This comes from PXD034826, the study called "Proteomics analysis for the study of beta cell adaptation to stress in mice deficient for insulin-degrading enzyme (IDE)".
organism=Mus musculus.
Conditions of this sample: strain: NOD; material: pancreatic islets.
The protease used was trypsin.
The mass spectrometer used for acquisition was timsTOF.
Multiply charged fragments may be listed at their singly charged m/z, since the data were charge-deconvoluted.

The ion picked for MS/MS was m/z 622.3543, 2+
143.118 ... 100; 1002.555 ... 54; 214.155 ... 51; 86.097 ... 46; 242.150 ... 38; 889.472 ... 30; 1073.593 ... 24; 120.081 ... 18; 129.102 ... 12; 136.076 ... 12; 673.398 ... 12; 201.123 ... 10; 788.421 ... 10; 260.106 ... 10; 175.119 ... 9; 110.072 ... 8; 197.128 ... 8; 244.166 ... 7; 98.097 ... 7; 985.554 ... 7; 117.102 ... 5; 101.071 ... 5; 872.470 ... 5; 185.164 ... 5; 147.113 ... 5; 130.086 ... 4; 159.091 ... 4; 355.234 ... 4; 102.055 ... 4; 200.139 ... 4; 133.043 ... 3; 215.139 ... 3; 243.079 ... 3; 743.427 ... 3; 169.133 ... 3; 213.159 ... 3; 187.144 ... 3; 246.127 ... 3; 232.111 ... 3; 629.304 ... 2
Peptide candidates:
1. (cam)-IALTDNSLIAR, moderate
Measured neutral mass: 1242.694 Da
Peak labels: 175.12 is y1, 673.40 is y6, 788.42 is y7, 889.47 is y8, 1002.56 is y9, 1073.59 is y10, 242.15 is b2, 355.23 is b3, 143.12 is a1, 214.16 is a2, 187.14 is int LT-28, 197.13 is int LT-18, 201.12 is int SL, 215.14 is int LT, 86.10 is imm(L/I)